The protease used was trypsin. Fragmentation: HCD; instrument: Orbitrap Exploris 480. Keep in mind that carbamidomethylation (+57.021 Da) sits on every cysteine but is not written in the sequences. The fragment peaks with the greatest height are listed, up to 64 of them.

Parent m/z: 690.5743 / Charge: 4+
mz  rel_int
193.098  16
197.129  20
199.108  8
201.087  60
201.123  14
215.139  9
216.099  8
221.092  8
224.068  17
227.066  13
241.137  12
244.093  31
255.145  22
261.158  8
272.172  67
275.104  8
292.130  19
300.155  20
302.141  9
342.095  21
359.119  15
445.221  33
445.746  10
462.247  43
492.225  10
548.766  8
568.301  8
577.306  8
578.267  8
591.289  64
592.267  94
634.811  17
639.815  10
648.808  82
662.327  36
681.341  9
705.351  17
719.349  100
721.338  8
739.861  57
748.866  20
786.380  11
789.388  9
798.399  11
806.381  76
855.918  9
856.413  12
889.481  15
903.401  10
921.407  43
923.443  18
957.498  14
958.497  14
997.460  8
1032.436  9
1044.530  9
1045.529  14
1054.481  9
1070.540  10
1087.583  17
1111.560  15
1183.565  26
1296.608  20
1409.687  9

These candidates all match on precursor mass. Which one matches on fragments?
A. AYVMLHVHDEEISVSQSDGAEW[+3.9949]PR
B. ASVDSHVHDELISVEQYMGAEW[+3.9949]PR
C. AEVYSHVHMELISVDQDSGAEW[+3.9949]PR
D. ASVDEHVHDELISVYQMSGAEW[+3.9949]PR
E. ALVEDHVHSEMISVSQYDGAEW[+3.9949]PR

C = AEVYSHVHMELISVDQDSGAEW[+3.9949]PR. Matched b and y ions: 7 for A, 5 for B, 20 for C, 6 for D and 6 for E.

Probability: 90%
Assignments: y2 272.172, y3 462.247, y4 591.289, y5 662.327, y6 719.349, y7 806.381, y8 921.407, b2 201.087, b3 300.155, b7 786.380, b8 923.443, b9 1054.481, b10(2+) 592.267, b11 1296.608, b11(2+) 648.808, b12 1409.687, b12(2+) 705.351, b13(2+) 748.866, b14(2+) 798.399, b15(2+) 855.918, y2-NH3 255.145, y3-NH3 445.221, y8-H2O 903.401, y9-NH3 1032.436, b13-H2O(2+) 739.861, b14-H2O(2+) 789.388, IS internal 201.123, SGA internal 216.099, DQ internal 244.093, DQD internal 359.119, b15(2+) iso1 856.413